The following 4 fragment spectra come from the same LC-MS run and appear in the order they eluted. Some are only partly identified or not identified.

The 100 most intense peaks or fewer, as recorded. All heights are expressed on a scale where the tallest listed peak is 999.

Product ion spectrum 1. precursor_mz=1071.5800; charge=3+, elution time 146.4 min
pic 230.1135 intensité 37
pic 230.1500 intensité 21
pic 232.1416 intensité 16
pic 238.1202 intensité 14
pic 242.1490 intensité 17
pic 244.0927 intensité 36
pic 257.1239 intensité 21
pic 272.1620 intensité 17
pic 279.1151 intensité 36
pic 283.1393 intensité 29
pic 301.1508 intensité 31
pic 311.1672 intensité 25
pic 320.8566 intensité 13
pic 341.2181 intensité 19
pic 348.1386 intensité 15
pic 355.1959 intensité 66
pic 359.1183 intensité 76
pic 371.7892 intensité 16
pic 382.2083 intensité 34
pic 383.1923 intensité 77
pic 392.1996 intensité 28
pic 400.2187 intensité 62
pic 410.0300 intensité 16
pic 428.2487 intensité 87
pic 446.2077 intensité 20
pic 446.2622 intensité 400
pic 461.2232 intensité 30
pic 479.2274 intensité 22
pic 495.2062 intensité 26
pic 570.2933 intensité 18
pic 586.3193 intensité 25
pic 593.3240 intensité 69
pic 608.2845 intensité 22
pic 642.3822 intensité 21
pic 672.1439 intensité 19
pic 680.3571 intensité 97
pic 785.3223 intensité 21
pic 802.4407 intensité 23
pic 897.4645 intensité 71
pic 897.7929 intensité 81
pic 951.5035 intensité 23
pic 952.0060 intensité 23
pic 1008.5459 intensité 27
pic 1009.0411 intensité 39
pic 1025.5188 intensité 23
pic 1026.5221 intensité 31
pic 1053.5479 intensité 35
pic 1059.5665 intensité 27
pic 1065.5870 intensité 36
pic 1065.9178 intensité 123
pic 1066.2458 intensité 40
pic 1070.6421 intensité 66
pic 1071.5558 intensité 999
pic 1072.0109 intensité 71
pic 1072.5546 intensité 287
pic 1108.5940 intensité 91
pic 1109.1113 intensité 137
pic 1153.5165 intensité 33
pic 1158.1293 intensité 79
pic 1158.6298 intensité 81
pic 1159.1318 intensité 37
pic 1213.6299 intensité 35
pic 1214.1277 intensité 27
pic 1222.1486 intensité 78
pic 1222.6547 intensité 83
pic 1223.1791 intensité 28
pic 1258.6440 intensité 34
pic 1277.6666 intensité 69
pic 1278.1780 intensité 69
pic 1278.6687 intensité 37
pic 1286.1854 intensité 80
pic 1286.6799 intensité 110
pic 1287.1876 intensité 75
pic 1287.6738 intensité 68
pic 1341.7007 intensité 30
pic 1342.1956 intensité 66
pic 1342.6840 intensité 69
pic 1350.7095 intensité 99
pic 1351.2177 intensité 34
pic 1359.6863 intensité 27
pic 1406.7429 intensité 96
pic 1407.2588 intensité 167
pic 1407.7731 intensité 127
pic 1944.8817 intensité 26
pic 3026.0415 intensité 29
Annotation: 230.1135 [b2], 272.1620 [int. TAV], 283.1393 [b3-H2O], 301.1508 [b3], 341.2181 [int. VQL], 382.2083 [b4-H2O], 383.1923 [b4-NH3], 400.2187 [b4], 428.2487 [int. QVTV], 951.5035 [y16 2+], 952.0060 [y16 2+ isotope], 1008.5459 [y17 2+], 1009.0411 [y17 2+ isotope], 1026.5221 [b19-H2O 2+], 1108.5940 [y19 2+], 1158.1293 [y20 2+], 1158.6298 [y20 2+ isotope], 1159.1318 [y20 2+ 2nd isotope], 1213.6299 [b22 2+], 1214.1277 [b22 2+ isotope], 1222.1486 [y21 2+], 1222.6547 [y21 2+ isotope], 1277.6666 [y22-NH3 2+], 1278.1780 [y22-NH3 2+ isotope], 1278.6687 [y22-NH3 2+ 2nd isotope], 1286.1854 [y22 2+], 1286.6799 [y22 2+ isotope], 1287.1876 [y22 2+ 2nd isotope], 1341.7007 [y23-H2O 2+], 1342.1956 [y23-NH3 2+], 1350.7095 [y23 2+], 1351.2177 [y23 2+ isotope]
Possible identities:
* QTAVLQ[Deamidated]QQVTVNTEELKGTEVQLTELRR (confidence 70%)
* QTAVLQQQVTVNTEELKGTEVQLTELRR via the M+1 peak (confidence 15%)
Either deamidation, or the instrument picked a heavier isotope.

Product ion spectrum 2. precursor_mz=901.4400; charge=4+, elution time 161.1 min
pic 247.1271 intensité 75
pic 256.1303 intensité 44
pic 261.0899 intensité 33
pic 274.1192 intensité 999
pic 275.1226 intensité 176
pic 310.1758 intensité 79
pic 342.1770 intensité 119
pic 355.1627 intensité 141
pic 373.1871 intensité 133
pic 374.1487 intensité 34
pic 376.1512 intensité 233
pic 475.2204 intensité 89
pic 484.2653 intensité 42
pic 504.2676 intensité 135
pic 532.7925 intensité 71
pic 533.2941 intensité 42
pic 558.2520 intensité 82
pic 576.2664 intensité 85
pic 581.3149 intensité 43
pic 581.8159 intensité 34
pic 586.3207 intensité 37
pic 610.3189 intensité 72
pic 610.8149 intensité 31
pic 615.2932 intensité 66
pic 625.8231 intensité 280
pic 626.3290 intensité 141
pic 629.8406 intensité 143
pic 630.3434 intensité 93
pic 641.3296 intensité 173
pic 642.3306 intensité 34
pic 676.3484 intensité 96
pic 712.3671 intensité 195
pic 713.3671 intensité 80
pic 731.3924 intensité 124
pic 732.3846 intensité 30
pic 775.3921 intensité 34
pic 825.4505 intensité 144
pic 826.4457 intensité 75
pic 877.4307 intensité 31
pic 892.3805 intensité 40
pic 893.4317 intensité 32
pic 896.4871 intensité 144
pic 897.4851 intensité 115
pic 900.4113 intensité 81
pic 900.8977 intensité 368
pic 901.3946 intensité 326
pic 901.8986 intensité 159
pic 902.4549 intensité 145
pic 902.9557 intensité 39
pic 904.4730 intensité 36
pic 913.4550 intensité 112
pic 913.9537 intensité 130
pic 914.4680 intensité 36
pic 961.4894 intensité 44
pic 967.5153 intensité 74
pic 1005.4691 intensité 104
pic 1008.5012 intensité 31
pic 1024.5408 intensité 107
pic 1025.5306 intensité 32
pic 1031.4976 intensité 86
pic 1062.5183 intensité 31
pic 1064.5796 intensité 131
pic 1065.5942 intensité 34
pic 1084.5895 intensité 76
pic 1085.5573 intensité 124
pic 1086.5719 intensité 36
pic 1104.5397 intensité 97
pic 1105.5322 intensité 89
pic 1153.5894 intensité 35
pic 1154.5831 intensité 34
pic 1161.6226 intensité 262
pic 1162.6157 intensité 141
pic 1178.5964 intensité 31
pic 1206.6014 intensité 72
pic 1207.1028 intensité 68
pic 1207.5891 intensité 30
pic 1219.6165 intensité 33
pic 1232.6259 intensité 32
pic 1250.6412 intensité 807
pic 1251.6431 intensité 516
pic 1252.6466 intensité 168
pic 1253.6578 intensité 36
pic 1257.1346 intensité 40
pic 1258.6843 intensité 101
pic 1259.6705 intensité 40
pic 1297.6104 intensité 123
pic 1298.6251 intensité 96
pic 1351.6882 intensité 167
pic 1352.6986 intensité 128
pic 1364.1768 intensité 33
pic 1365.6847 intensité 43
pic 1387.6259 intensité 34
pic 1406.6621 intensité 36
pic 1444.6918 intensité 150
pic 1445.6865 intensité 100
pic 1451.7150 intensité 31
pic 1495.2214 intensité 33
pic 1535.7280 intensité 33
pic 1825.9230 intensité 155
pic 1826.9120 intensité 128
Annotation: 261.0899 [int. ME], 274.1192 [b2], 275.1226 [b2 isotope], 342.1770 [int. VNQ], 355.1627 [int. PEQ], 373.1871 [b3], 374.1487 [int. NQM], 376.1512 [int. PYD], 475.2204 [int. PYDV], 504.2676 [y4], 576.2664 [int. PYDVT], 610.3189 [int. PEQALA], 615.2932 [b5], 625.8231 [y11 2+], 626.3290 [y11 2+ isotope], 641.3296 [y5], 642.3306 [y5 isotope], 676.3484 [y12 2+], 712.3671 [y6], 713.3671 [y6 isotope], 825.4505 [y7], 896.4871 [y8], 897.4851 [y8 isotope], 913.4550 [y16 2+], 913.9537 [y16 2+ isotope], 961.4894 [y17-NH3 2+], 1024.5408 [y9], 1025.5306 [y18-NH3 2+], 1153.5894 [y10], 1154.5831 [y10 isotope], 1232.6259 [y11-H2O], 1250.6412 [y11], 1251.6431 [y11 isotope], 1252.6466 [y11 2nd isotope], 1253.6578 [y11 3rd isotope], 1351.6882 [y12], 1352.6986 [y12 isotope], 1364.1768 [y25 2+]
Possible identities:
* SWVNQMESQTGEASKLPYDVTPEQALAHEEVK via the M+1 peak (confidence 90%)
Monoisotopic mass: 3600.7042 Da
Intensity explained: 55%

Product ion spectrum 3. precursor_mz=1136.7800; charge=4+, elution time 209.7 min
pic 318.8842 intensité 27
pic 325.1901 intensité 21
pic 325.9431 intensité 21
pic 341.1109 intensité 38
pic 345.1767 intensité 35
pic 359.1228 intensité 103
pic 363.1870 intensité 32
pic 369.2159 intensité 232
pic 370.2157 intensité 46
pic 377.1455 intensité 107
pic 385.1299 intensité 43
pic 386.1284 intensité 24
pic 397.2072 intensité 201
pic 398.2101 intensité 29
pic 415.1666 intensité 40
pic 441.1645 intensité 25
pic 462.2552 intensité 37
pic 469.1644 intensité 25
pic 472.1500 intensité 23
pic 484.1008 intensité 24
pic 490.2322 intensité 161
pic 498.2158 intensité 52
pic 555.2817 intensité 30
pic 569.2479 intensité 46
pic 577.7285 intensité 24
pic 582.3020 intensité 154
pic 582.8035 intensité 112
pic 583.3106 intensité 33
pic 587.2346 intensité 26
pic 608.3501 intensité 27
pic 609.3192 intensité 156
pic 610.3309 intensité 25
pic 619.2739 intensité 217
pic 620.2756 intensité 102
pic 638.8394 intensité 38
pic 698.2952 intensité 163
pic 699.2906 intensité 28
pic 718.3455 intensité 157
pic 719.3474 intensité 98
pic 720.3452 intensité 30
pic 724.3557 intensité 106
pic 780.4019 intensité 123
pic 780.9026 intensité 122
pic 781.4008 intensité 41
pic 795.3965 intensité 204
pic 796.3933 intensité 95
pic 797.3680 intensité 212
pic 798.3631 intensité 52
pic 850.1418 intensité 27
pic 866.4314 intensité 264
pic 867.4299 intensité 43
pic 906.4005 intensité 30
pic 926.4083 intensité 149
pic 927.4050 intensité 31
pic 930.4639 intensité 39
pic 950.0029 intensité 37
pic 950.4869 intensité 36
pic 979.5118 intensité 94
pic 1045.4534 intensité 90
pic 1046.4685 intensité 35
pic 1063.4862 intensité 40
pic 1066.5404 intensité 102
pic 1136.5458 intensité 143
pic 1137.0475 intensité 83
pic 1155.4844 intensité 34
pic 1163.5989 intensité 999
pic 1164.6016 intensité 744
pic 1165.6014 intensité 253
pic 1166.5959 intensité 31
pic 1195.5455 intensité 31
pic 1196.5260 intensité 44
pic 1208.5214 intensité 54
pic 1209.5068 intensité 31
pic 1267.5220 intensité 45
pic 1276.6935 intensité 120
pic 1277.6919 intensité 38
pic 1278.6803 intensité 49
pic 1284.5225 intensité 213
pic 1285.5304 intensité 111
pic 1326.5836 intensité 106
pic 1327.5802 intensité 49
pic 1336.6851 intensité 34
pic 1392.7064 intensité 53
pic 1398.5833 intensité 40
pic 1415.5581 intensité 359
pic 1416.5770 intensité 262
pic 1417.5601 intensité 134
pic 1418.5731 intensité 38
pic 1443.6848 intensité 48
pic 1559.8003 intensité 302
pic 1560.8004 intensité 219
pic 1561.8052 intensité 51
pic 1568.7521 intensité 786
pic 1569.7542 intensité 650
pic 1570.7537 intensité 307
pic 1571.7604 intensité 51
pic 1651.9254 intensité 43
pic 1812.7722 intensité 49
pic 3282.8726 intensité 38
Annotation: 341.1109 [int. END-H2O], 345.1767 [y3-H2O], 359.1228 [int. END], 363.1870 [y3], 369.2159 [int. PSLA], 370.2157 [int. PSLA isotope], 385.1299 [int. SHC[Carbamidomethyl]], 397.2072 [int. PADL], 398.2101 [int. PADL isotope], 415.1666 [int. MPAD], 462.2552 [y4], 498.2158 [int. SHC[Carbamidomethyl]I], 555.2817 [int. PSLAAD], 582.3020 [y11 2+], 582.8035 [y11 2+ isotope], 583.3106 [y11 2+ 2nd isotope], 609.3192 [y5], 638.8394 [y12 2+], 724.3557 [y6], 780.4019 [y15 2+], 780.9026 [y15 2+ isotope], 781.4008 [y15 2+ 2nd isotope], 795.3965 [y7], 796.3933 [y7 isotope], 866.4314 [y8], 867.4299 [y8 isotope], 979.5118 [y9], 1066.5404 [y10], 1163.5989 [y11], 1164.6016 [y11 isotope], 1165.6014 [y11 2nd isotope], 1166.5959 [y11 3rd isotope], 1276.6935 [y12], 1277.6919 [y12 isotope], 1559.8003 [y15], 1560.8004 [y15 isotope], 1561.8052 [y15 2nd isotope]
Possible identities:
* [Acetyl]-LKEC[Carbamidomethyl]C[Carbamidomethyl]EKPLLEKSHC[Carbamidomethyl]IAEVENDEMPADLPSLAADFVESK (confidence 90%)
Monoisotopic mass: 4543.1267 Da
Intensity explained: 47%

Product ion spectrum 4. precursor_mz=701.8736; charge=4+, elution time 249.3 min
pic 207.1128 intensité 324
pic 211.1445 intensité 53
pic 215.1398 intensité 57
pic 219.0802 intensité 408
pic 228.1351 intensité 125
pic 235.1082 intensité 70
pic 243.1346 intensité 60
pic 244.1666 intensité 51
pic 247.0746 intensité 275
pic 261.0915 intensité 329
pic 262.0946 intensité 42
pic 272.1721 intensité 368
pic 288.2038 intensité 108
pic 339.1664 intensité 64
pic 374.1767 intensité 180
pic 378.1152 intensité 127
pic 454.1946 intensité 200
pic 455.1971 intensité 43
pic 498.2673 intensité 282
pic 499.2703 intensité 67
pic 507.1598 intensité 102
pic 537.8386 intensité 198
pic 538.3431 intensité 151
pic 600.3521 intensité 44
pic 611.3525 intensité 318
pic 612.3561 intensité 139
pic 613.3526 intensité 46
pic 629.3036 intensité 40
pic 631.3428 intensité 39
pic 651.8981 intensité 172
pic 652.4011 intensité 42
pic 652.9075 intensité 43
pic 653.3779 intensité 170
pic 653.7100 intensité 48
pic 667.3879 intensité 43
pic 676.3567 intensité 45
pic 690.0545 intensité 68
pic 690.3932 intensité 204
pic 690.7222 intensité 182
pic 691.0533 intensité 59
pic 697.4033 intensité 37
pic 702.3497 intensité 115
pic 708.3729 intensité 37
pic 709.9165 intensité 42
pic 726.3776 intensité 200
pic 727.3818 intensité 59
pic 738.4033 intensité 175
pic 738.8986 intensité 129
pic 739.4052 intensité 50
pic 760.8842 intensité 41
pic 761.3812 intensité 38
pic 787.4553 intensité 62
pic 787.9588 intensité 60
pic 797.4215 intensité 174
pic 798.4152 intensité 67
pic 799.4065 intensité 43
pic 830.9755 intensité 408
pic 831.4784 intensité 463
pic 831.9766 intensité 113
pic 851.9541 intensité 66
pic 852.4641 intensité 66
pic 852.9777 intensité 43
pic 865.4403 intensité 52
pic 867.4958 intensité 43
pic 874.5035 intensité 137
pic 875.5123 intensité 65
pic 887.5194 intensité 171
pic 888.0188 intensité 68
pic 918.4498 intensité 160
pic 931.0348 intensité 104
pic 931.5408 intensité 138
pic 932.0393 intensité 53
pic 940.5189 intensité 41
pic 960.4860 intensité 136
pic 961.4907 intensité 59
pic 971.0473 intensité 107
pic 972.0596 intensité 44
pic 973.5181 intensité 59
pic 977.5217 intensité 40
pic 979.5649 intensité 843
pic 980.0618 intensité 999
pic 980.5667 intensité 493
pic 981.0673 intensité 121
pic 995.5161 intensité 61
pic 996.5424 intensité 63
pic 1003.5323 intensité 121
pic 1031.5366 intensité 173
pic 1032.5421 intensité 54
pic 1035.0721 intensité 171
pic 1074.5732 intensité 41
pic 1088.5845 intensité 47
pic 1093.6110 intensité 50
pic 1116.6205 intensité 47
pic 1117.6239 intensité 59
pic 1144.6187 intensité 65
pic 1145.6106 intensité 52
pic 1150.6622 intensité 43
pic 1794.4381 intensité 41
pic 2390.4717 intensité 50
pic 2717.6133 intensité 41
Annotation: 219.0802 [a2], 247.0746 [b2], 288.2038 [y2], 374.1767 [int. MEL], 378.1152 [b3], 507.1598 [b4], 537.8386 [y8 2+], 538.3431 [y8 2+ isotope], 651.8981 [y10 2+], 652.4011 [y10 2+ isotope], 652.9075 [y10 2+ 2nd isotope], 653.3779 [y17 3+], 653.7100 [y17 3+ isotope], 787.4553 [y13 2+], 787.9588 [y13 2+ isotope], 830.9755 [y14 2+], 831.4784 [y14 2+ isotope], 831.9766 [y14 2+ 2nd isotope], 887.5194 [y15 2+], 888.0188 [y15 2+ isotope], 931.0348 [y16 2+], 931.5408 [y16 2+ isotope], 932.0393 [y16 2+ 2nd isotope], 971.0473 [y17-NH3 2+], 979.5649 [y17 2+], 980.0618 [y17 2+ isotope], 980.5667 [y17 2+ 2nd isotope], 981.0673 [y17 2+ 3rd isotope], 1035.0721 [y18-NH3 2+]
Possible identities:
* DMMELVQPSISGVDLDKFREILLR (confidence 90%)
Monoisotopic mass: 2803.4612 Da
Intensity explained: 49%

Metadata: The origin of the sample is Homo sapiens. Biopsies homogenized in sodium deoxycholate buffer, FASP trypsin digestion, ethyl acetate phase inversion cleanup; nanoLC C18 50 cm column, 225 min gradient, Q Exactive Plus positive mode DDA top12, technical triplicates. The sample: material: colon mucosa biopsy (sigmoid); clinical group: healthy control; method: nanoLC C18, Q Exactive Plus, positive DDA, label-free. Protein cleavage by trypsin. Ion dissociation was performed by HCD.